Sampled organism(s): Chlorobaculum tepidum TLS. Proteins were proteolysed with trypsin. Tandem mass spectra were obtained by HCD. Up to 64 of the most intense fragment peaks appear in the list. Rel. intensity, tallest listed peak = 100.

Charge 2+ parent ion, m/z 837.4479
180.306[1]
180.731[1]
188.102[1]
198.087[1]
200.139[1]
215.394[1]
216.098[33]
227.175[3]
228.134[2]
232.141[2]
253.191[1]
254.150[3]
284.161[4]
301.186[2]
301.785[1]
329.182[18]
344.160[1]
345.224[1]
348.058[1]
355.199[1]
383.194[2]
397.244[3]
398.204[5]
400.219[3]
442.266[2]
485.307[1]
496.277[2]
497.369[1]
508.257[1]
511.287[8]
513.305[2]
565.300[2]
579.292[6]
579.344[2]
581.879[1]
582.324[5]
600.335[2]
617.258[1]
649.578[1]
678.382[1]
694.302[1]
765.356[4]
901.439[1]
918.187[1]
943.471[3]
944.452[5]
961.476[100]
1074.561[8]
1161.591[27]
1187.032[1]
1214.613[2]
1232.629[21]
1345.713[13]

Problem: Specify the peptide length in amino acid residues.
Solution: 16 residues in total.

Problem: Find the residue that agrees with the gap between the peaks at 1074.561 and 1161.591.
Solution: The gap amounts to 87.030; the matching residue is serine (S) at residue mass 87.032.

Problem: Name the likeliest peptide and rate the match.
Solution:
#1 TNILASIPVGEAM(diox)LGR (prob. 90%)

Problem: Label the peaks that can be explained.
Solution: 232.141 [y2+ +GR], 345.224 [y3+ +L], 508.257 [y4+ +M(diox)], 579.292 [y5+ +A], 765.356 [y7+ +GE], 961.476 [y9+ +PV], 1074.561 [y10+ +I], 1161.591 [y11+ +S], 1232.629 [y12+ +A], 1345.713 [y13+ +L], 216.098 [b2+ +TN], 329.182 [b3+ +I], 442.266 [b4+ +L], 513.305 [b5+ +A], 600.335 [b6+ +S], 943.471 [y9-H2O+], 944.452 [y9-NH3+], 1214.613 [y12-H2O+], 198.087 [b2-H2O+], 496.277 [b5-NH3+], 582.324 [b6-H2O+], 188.102 [a2+], 301.186 [a3+], 485.307 [a5+], 200.139 [NI-CO internal], 227.175 [IL internal], 228.134 [NI internal], 254.150 [PVG internal], 383.194 [PVGE internal], 397.244 [SIPV internal], 617.258 [PVGEAM(diox) internal]

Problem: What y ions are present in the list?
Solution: y2, y3, y4, y5, y7, y9, y10, y11, y12 and y13.

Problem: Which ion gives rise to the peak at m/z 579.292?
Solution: For m/z 579.292, the assignment is y5+: the last 5 residues (AMLGR), charge 1+.

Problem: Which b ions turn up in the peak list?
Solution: b2, b3, b4, b5 and b6.